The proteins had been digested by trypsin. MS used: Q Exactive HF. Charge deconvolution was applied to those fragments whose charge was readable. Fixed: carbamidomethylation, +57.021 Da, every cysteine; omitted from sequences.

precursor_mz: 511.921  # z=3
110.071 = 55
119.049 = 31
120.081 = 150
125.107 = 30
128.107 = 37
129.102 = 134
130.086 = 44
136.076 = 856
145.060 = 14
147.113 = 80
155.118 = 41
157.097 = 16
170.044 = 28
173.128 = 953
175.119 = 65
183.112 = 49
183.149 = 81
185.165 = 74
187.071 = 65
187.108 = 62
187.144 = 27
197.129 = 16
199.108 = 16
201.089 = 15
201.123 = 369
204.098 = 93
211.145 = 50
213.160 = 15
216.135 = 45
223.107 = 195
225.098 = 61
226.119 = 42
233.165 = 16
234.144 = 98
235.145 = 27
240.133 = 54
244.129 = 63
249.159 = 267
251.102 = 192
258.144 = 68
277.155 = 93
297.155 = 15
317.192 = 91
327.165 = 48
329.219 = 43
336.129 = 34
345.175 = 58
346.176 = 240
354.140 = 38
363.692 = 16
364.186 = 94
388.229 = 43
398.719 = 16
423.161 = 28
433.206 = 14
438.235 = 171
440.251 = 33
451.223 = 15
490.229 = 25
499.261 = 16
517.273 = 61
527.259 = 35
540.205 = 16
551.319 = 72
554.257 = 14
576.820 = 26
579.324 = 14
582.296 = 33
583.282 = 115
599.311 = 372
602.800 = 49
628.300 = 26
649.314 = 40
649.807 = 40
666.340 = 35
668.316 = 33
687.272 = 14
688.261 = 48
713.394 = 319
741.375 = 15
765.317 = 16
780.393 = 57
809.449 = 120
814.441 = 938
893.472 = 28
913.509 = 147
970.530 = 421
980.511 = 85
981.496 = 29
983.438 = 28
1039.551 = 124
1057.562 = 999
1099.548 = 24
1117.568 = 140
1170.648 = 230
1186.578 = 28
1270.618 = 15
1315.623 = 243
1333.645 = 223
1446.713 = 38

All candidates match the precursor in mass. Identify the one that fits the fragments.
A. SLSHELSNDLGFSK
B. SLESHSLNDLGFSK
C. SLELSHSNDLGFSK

B (SLESHSLNDLGFSK). Match counts for b and y ions: 12 for A, 15 for B and 11 for C.

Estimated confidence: 0.99
Marked peaks:
147.113,y1+
234.144,y2+
438.235,y4+
551.319,y5+
666.340,y6+
780.393,y7+
893.472,y8+
980.511,y9+
1117.568,y10+
602.800,y11++
1333.645,y12+
1446.713,y13+
201.123,b2+
554.257,b5+
983.438,b9+
129.102,y1-H2O+
130.086,y1-NH3+
216.135,y2-H2O+
364.186,y3-NH3+
649.314,y6-NH3+
1099.548,y10-H2O+
1186.578,y11-H2O+
1315.623,y12-H2O+
183.112,b2-H2O+
173.128,a2+
336.129,internal ESH-H2O
354.140,internal ESH
433.206,internal DLGF
110.071,Imm-H
120.081,Imm-F